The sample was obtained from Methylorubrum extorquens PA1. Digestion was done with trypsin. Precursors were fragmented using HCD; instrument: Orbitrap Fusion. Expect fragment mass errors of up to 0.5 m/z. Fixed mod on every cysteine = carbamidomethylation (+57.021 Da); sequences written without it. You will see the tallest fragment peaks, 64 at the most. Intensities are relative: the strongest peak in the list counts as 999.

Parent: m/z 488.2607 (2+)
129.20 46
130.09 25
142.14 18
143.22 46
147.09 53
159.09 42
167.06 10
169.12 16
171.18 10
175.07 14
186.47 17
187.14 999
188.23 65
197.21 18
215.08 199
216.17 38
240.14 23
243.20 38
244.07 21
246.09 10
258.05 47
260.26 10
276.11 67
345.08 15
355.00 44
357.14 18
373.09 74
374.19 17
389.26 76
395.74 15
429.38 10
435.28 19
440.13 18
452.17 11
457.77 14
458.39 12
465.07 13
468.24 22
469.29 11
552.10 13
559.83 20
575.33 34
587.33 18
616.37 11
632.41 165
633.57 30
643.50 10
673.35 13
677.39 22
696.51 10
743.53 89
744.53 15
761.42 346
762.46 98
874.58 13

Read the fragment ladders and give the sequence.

With a charge of 2+, the precursor at m/z 488.2607 amounts to 974.507 Da as a neutral molecule.

y ladder, read from the C-terminal end, beginning with water plus a proton (19.018):
y1 147.09: +128.07 = K/Q
y2 276.11: +129.02 = E
y3 389.26: +113.15 = L/I
y4 575.33: +186.07 = W
y5 632.41: +57.08 = G
y6 761.42: +129.01 = E
Final y -> MH+: 214.09 = a gap consistent with D + V, or L/I + T

That gives (214.09 Da)EGWLE(K/Q); these steps do not settle the rest. Mass does not tell L from I, so L stands for either.

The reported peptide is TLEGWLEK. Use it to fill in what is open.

TL weighs 214.132, for the gap of 214.09.
Its calculated mass is 974.507 Da, and the precursor gives 974.507.

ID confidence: confident
What each peak is: 129.20: y1-H2O | 147.09: y1 | 159.09: W immonium | 187.14: a2 | 215.08: b2 | 276.11: y2 | 389.26: y3 | 575.33: y4 | 632.41: y5 | 633.57: y5 isotope | 743.53: y6-H2O | 744.53: y6-H2O isotope | 761.42: y6 | 762.46: y6 isotope